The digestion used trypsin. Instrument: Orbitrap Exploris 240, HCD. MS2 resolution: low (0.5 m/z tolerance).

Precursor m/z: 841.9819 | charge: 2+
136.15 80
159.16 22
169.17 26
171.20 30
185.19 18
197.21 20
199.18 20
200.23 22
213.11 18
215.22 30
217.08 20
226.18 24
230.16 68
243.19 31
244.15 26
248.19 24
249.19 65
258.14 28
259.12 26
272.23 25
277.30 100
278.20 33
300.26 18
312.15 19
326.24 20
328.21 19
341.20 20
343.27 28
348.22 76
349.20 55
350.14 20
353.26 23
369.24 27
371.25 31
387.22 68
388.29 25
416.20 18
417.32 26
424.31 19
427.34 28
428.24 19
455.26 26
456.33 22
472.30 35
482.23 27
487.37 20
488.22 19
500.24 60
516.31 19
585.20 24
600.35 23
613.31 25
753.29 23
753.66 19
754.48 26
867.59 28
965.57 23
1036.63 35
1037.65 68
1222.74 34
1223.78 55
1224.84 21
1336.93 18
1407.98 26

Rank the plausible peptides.
* LYALSVAVIHRPDTK, 98%

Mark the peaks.
y(2) at 248.19; y(6) at 753.29; y(8) at 965.57; y(9) at 1036.63; y(11) at 1222.74; b(2) at 277.30; b(3) at 348.22; b(11) at 1223.78; y(2)-H2O at 230.16; a(2) at 249.19; Y immonium at 136.15; b(11) 13C at 1224.84

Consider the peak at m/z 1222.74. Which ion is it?
Assignment for m/z 1222.74: y(11), i.e. the last 11 residues (SVAVIHRPDTK), charge 1+.

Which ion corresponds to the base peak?
The ion b(2) accounts for m/z 277.30: the first 2 residues (LY), charge 1+.